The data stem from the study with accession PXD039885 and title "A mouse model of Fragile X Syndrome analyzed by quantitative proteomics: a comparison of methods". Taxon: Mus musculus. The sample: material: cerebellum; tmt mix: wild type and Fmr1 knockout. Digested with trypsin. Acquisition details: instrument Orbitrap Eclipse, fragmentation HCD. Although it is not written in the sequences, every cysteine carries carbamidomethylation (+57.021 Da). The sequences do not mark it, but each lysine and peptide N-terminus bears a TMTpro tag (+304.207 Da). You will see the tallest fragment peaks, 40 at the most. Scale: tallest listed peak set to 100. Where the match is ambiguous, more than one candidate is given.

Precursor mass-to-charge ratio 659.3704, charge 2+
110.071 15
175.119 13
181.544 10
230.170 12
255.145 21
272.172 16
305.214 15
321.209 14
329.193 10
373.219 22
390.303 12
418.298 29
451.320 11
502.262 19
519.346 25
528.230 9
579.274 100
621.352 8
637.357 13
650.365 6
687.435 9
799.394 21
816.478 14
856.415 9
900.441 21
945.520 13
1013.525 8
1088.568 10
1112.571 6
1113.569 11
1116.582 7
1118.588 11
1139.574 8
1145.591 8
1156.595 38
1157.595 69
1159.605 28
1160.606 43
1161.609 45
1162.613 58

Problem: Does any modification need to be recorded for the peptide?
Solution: No, none.

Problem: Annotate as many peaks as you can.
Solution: 175.119: y1, 272.172: y2, 373.219: y3, 502.262: y4, 799.394: y7, 900.441: y8, 418.298: b1, 519.346: b2, 687.435: b4, 816.478: b5, 945.520: b6, 255.145: y2-NH3, 390.303: a1, 650.365: p-H2O^2, 528.230: int PAEET, 305.214: whole tag

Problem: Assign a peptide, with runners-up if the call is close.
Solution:
1. ITPAEETPR (0.99)

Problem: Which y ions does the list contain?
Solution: y1, y2, y3, y4, y7 and y8.

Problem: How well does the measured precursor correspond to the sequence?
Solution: The m/z should be 659.3703 in theory, so the error is +0.1 ppm.

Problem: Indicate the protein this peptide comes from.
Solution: Cholesin (Chlsn, Q9CXL3), residues 21 to 29.

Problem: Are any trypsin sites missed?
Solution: There are none.